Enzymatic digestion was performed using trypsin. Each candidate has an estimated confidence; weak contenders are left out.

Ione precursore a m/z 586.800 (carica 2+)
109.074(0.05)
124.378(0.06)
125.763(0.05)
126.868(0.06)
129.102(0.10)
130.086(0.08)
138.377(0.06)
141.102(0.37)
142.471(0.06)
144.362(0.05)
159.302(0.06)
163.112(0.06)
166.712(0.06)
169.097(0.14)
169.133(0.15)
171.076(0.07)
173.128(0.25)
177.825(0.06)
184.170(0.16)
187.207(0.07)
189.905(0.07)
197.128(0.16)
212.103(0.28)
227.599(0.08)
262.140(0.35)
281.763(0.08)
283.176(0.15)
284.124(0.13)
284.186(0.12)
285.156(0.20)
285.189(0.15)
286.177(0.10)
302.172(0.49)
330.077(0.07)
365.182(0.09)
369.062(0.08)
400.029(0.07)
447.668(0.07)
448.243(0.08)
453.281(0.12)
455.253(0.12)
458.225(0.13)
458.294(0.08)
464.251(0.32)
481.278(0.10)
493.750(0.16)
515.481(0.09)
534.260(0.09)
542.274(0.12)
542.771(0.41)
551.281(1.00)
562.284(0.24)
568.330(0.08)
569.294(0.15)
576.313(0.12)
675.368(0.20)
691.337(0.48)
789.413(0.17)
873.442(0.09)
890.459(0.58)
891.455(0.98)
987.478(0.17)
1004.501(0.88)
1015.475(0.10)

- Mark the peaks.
  y1-H2O 129.102, y1-NH3 130.086, a2 141.102, b2 169.097, int(PN) 212.103, y2 262.140, y4 448.243, y9-H2O²⁺ 493.750, y10-H2O²⁺ 542.274, y10-NH3²⁺ 542.771, y10²⁺ 551.281, y5 562.284, y6 675.368, y7 789.413, y8 890.459, y9-NH3 987.478, y9 1004.501

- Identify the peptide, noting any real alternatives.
  APNTNLNSVDK
Certainty: almost certain, 99%

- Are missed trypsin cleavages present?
  No, none.